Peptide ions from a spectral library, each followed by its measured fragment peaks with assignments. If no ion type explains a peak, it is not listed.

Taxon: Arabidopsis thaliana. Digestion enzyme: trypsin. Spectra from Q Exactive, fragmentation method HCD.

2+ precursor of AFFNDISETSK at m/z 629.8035
120.0811 100 imm. F
129.1025 21 y1-H2O
130.0867 7 y1-NH3
147.1132 21 y1
191.1183 55 a2
219.1131 18 b2
234.1461 7 y2
262.1185 6 int. FN
335.1933 14 y3
377.1460 13 int. FND
464.2383 6 y4
551.2684 33 y5
664.3564 13 y6
779.3804 19 y7
893.4231 23 y8
1040.4928 15 y9
Confidence in the match: 99%

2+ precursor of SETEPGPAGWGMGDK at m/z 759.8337
129.1025 8 y1-H2O
147.1131 10 y1
155.0818 13 int. PG
189.0874 45 a2
203.1032 14 int. ET-CO
213.0875 22 int. ET-H2O
217.0823 83 b2
231.0981 25 int. ET
244.1301 13 y2-H2O
300.1194 73 b3-H2O
318.1300 40 b3
319.1645 15 y3
323.1722 10 int. PGPA
429.1629 25 b4-H2O
450.2027 8 y4
459.7112 25 y9^2
507.2245 37 y5
536.7490 53 y11^2
566.2744 13 int. PGPAGW
693.3029 18 y6
750.3264 40 y7
821.3620 12 y8
918.4163 33 y9
975.4374 32 y10
1072.4896 100 y11
Confidence in the match: 99%

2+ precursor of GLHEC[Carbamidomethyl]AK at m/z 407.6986
110.0716 100 imm. H
129.1026 77 y1-H2O
130.0866 49 y1-NH3
143.1183 76 a2
147.1133 71 y1
218.1506 21 y2
239.1146 11 int. HE-CO
249.0986 10 int. HE-H2O
267.1093 33 int. HE
272.0710 8 int. EC[Carbamidomethyl]-H2O
290.0818 8 int. EC[Carbamidomethyl]
290.1619 24 b3-H2O
308.1728 17 b3
322.6453 79 y5^2
378.1815 36 y3
427.1404 18 int. HEC[Carbamidomethyl]
437.2149 10 b4
489.2147 22 y4-H2O
498.1771 13 int. HEC[Carbamidomethyl]A
507.2245 41 y4
597.2473 5 b5
644.2842 29 y5
Confidence in the match: 99%